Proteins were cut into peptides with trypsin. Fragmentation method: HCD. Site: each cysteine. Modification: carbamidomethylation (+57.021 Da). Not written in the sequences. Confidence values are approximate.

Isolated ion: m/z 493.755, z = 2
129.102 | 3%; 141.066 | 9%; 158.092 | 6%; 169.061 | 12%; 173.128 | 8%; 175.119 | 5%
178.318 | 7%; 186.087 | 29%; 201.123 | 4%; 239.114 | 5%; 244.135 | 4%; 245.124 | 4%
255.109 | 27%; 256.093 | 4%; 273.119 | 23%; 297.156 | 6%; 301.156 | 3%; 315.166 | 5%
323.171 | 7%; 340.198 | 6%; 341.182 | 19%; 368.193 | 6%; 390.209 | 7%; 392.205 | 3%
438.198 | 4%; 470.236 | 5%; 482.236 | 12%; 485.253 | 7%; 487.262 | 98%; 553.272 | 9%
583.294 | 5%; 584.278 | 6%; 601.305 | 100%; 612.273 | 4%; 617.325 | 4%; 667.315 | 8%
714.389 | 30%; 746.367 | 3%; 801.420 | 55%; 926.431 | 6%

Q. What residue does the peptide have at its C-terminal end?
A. R, arginine.

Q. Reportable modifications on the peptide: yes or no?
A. No reportable modification.

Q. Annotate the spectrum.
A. y1 +R at 175.119, y4 +GGT at 390.209, y5 +P at 487.262, y5^2 at 244.135, y6 +N at 601.305, y6^2 at 301.156, y7 +I at 714.389, y8 +S at 801.420, b2 +AN at 186.087, b3 +S at 273.119, y5-17 at 470.236, y6-18 at 583.294, y6-17 at 584.278, y8-18^2 at 392.205, b2-17 at 169.061, b3-18 at 255.109, b3-17 at 256.093, b4-18 at 368.193, b5-18 at 482.236, a2 at 158.092, a3 at 245.124, internal SI-28 at 173.128, internal SI at 201.123, internal NSI-18 at 297.156, internal NSI at 315.166

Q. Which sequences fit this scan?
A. ANSINPGGTR
Assignment confidence: 0.99

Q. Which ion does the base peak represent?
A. m/z 601.305 is identified as y6, representing the last 6 residues (NPGGTR), charge 1+.

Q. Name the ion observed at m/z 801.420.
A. m/z 801.420: y8, the last 8 residues (SINPGGTR), charge 1+.

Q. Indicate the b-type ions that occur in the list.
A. b2 and b3.

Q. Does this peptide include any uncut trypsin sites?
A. No missed sites.